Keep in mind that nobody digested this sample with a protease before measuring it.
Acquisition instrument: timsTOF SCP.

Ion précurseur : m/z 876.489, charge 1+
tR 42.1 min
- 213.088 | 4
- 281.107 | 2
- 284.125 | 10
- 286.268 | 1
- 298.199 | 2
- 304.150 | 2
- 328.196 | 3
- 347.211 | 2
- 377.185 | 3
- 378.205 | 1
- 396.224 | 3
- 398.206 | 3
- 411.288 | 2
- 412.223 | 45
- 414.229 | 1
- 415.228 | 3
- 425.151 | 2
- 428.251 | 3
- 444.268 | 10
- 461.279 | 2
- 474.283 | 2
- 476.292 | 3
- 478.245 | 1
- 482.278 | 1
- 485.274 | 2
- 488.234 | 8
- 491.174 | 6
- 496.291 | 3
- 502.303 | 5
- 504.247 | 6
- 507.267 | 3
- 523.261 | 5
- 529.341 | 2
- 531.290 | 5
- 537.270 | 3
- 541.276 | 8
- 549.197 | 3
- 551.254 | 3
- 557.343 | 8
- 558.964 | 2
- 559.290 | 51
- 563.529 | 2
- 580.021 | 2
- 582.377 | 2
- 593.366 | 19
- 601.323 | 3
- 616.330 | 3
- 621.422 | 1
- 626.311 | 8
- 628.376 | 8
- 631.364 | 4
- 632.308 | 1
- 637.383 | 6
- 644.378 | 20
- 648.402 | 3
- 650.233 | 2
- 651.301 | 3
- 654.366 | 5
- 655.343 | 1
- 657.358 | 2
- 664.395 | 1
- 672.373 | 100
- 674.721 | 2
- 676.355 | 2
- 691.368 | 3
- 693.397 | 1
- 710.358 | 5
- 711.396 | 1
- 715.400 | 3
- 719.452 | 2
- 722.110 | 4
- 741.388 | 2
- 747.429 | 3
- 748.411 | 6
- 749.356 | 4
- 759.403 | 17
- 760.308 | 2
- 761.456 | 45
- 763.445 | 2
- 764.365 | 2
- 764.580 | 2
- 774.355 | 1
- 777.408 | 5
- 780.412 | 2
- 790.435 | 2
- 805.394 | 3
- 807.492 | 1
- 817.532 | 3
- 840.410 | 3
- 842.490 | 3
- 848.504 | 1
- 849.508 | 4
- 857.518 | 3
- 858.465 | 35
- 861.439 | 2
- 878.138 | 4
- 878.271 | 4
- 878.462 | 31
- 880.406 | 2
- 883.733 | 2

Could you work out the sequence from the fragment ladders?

The precursor has m/z 876.489 and charge 1+, which gives a neutral mass of 875.482 Da.

y-ion series, C-terminus onward, starting at 19.018 (water plus a proton):
y(n) 593.366: +574.348 = a gap, not read here
y(n) 664.395: +71.029 = A
y(n) 761.456: +97.061 = P
Gap from the last y ion to MH+: 115.03 = D

b ladder from the N-terminus, baseline proton = 1.007:
b2 213.088: +212.081 = a mass that would fit D + P
b3 284.125: +71.037 = A
b4 412.223: +128.098 = K
b5 559.290: +147.067 = F
b6 672.373: +113.083 = L/I
b7 759.403: +87.030 = S
Last b -> MH+ - H2O (whole peptide): 99.08 = V

Spectrum assigned to DPAKFISV (calc. 875.475 Da). The masses do not tell L from I, so that choice is not read from the ladders.

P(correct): 99%
Ions assigned: 213.088 b2 | 284.125 b3 | 347.211 AKF internal | 412.223 b4 | 444.268 PAKF internal | 476.292 KFIS internal | 531.290 a5 | 541.276 b5-H2O | 557.343 PAKFI internal | 559.290 b5 | 593.366 y5 | 644.378 a6 | 654.366 b6-H2O | 655.343 b6-NH3 | 664.395 y6 | 672.373 b6 | 741.388 b7-H2O | 759.403 b7 | 761.456 y7 | 858.465 prec-H2O